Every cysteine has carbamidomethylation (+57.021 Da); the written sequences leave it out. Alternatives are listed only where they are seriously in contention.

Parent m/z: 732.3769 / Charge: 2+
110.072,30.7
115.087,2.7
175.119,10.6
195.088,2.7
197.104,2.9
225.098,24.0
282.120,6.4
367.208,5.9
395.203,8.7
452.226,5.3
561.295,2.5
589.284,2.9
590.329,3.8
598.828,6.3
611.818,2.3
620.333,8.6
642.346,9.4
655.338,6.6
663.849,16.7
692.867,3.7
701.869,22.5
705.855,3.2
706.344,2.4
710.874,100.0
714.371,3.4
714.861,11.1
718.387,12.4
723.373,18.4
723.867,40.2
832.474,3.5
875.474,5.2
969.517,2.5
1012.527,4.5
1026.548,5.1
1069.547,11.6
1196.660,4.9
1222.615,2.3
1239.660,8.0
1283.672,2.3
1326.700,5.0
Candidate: HSGIGHR(cit)QASSAVR 0.90
Chemical formula: C59H98N24O20
Calculated monoisotopic mass: 1462.7389 Da
Share of listed intensity explained: 57%
Cleavages seen: 9 of 13
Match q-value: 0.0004
Protein match: Filaggrin (FLG, P20930)
Residues: 1370-1383
Precursor neutral mass: 1462.739 Da
Order not shown by the fragments: A9-V13
Ion assignments: 723.867 precursor-NH3 2+; 110.072 immonium H; 225.098 b2; 723.373 precursor-H2O 2+; 663.849 y13 2+; 718.387 y7; 1069.547 y10; 175.119 y1; 395.203 b4; 620.333 y12 2+; 1239.660 y12; 655.338 y13-NH3 2+; 282.120 b3; 367.208 a4; 452.226 b5; 875.474 y8; 1326.700 y13; 1012.527 y9; 590.329 y6; 197.104 a2; 589.284 b6; 195.088 int GH; 1222.615 y12-NH3; 611.818 y12-NH3 2+

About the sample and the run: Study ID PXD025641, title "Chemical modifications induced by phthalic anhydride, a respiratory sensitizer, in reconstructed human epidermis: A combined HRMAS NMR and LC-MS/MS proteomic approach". Taxonomy: Homo sapiens. The sample: material: reconstructed human epidermis. Digested with trypsin. Instrument for these spectra: Q Exactive HF.